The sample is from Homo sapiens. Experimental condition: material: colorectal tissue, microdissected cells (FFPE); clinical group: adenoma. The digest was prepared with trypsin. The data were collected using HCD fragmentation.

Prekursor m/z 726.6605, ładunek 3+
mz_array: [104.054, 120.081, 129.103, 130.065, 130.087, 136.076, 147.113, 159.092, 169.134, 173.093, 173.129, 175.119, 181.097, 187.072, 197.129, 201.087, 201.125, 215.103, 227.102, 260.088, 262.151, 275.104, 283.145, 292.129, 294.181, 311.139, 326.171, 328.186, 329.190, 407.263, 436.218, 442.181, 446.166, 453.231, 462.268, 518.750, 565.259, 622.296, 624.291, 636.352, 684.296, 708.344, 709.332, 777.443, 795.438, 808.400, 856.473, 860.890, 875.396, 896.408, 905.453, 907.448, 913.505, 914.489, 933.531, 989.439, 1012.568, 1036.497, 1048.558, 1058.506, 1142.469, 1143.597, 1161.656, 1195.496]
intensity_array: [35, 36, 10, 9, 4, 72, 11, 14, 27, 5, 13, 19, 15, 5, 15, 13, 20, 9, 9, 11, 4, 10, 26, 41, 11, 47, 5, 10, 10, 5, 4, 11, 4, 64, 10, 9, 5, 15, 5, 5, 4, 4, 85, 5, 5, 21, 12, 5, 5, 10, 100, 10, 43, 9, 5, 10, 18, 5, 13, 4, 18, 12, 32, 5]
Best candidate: AENGPIDWSGDMPVSC[Carbamidomethyl]SLSR (probable)
Formula: C90H140N26O33S2
Theoretical neutral mass: 2176.9518 Da
Error: +3.6 ppm
Explained intensity: 41%
Protein's organism: Homo sapiens
Observed mass: 2176.960 Da
Order not shown by the fragments: A1-E2, N3-D11, S17-L18
Fragment ions: 175.119 (y1), 262.151 (y2), 462.268 (y4), 622.296 (y5), 709.332 (y6), 808.400 (y7), 905.453 (y8), 453.231 (y8++), 1036.497 (y9), 518.750 (y9++), 989.439 (y18++), 201.087 (b2), 1142.469 (b11), 565.259 (b6-NH3), 173.093 (a2), 260.088 (int. SGD), 326.171 (int. PID), 446.166 (int. DWSG), 104.054 (Imm-M), 159.092 (Imm-W)